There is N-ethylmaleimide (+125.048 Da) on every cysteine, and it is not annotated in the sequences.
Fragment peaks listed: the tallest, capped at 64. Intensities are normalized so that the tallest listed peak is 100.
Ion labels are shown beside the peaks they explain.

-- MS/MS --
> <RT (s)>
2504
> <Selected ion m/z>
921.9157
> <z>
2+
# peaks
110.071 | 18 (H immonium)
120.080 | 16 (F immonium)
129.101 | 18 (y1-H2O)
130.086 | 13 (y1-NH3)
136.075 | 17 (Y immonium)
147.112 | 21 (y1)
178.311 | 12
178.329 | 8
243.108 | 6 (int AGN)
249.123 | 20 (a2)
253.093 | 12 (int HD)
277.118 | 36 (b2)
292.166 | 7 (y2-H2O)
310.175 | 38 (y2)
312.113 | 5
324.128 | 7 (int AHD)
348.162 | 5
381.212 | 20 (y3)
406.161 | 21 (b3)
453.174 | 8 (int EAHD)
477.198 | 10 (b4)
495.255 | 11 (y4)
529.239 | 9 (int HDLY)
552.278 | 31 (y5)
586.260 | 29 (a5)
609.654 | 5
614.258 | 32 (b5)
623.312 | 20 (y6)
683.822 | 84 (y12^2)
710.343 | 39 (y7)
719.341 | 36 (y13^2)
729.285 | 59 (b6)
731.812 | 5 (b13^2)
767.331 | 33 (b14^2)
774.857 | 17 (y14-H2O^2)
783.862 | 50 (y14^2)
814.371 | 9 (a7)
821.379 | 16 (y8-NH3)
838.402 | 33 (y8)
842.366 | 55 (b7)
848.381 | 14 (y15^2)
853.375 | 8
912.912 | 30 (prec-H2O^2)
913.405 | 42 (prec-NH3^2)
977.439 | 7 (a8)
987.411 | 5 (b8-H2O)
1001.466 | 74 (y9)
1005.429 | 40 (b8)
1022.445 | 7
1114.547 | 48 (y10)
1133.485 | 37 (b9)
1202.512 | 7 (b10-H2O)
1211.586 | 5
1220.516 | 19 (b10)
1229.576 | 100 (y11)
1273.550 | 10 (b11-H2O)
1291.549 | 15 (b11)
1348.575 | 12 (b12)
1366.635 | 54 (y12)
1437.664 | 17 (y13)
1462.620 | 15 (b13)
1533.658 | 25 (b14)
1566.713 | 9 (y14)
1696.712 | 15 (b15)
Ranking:
- FEEAHDLYQSAGNAYK 99%
Modified residues: none; Formula: C82H115N21O28; Error: -2.8 ppm; Bonds covered: 15 of 15; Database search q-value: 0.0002; Order not shown by the fragments: none

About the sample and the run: Species in the dataset: Yarrowia lipolytica and Rhodotorula toruloides. Sample details: strain: IFO0880; material: cells; method: label-free data-dependent acquisition, Orbitrap Fusion Lumos. Enzymatic digestion was performed using trypsin. Acquired with HCD fragmentation.